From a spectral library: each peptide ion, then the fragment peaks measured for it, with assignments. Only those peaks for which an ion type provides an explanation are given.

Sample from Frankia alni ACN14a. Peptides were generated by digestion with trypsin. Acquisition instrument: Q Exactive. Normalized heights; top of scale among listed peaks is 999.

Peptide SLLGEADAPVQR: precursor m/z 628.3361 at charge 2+
101.071 33 immonium Q
102.055 56 immonium E
143.118 45 internal LG-28
159.076 46 internal GE-28
169.097 28 internal AP
171.113 151 internal LG
173.129 961 a2
175.119 191 y1
187.071 116 internal GE
201.088 33 internal EA
201.123 966 b2
258.108 115 internal GEA
296.197 47 b3-18
300.155 143 internal LGE
303.178 57 y2
314.208 92 b3
325.186 30 internal PVQ
371.190 41 internal LGEA
371.231 31 b4
499.299 475 y4
553.304 37 b6-18
570.336 787 y5
685.363 431 y6
756.400 551 y7
867.435 28 y8-18
885.443 193 y8
924.454 41 y9-18
942.464 999 y9
1055.550 249 y10
Estimated confidence: firm, 99%

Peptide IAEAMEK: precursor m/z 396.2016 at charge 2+
84.082 22 immonium K-17
86.097 999 immonium L/I
102.056 27 immonium E
104.053 81 immonium M
129.103 57 y1-18
130.087 18 y1-17
147.113 62 y1
157.134 220 a2
183.077 17 internal AE-18
185.129 113 b2
201.087 64 internal AE
203.086 18 internal AM
258.145 74 y2-18
261.090 24 internal ME
272.124 63 internal AEA
276.156 81 y2
314.118 29 internal EAM-18
332.127 26 internal EAM
403.165 18 internal AEAM
407.196 70 y3
478.232 87 y4
589.270 24 y5-18
607.278 76 y5
678.314 96 y6
Estimated confidence: firm, 99%

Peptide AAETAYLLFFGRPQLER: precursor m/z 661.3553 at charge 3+
143.082 400 b2
173.093 69 internal TA
175.119 368 y1
201.087 94 internal AE
207.113 39 internal AY-28
213.087 115 internal ET-18
226.119 57 internal PQ
231.098 50 internal ET
235.108 49 internal AY
244.130 48 a3
249.160 61 internal YL-28
272.125 130 b3
277.154 77 internal YL
284.124 131 internal AET-18
302.134 73 internal AET
336.157 49 internal TAY
348.194 53 internal AYL
355.161 105 b4-18
373.172 66 b4
426.200 58 b5-18
428.244 62 y7^2
444.210 47 b5
449.243 31 internal TAYL
501.778 107 y8^2
575.312 395 y9^2
625.333 29 y5-17
631.855 552 y10^2
642.357 189 y5
688.396 552 y11^2
769.928 999 y12^2
805.447 625 y13^2
838.456 108 y7-17
846.963 31 y14-18^2
847.460 51 y14-17^2
855.971 771 y14^2
911.490 196 y15-18^2
920.494 519 y15^2
956.013 84 y16^2
956.512 116 y16^2 13C
985.522 126 y8-17
1132.596 138 y9-17
1245.674 82 y10-17
Estimated confidence: firm, 99%

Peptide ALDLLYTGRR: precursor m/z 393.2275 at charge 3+
86.097 999 immonium L/I
112.087 52 immonium R-17
136.076 94 immonium Y
157.134 623 a2
158.092 25 y1-17
175.119 284 y1
185.128 133 b2
199.181 44 internal LL-28
201.123 182 internal LD-28
227.175 20 internal LL
229.117 168 internal LD
300.154 45 b3
326.680 61 y5^2
342.205 52 internal LDL
383.221 143 y6^2
439.764 381 y7^2
472.262 56 y4-17
488.275 23 y8-18^2
488.768 27 y8-17^2
489.286 43 y4
497.277 655 y8^2
553.820 112 y9^2
635.324 96 y5-17
652.354 65 y5
748.409 57 y6-17
765.436 28 y6
Estimated confidence: firm, 99%

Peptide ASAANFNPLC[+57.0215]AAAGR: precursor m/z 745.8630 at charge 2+
120.081 60 immonium F
131.082 27 a2
141.066 47 b2-18
143.082 30 internal AA
159.076 48 b2
175.119 178 y1
183.149 59 internal PL-28
186.087 55 internal AN
211.144 42 internal PL
212.103 246 b3-18
230.114 127 b3
232.140 77 y2
234.124 33 internal NF-28
257.125 48 internal AAN
262.119 63 internal NF
273.155 32 a4
301.151 55 b4
303.178 77 y3
333.156 32 internal ANF
374.214 71 y4
398.167 118 b5-17
408.214 59 y8^2
415.192 35 b5
445.253 84 y5
544.252 26 b6-18
545.235 45 b6-17
562.261 54 b6
605.281 139 y6
718.365 53 y7
798.389 31 y8-17
815.419 999 y8
929.463 493 y9
1076.532 234 y10
1190.574 178 y11
1261.611 41 y12
Estimated confidence: firm, 99%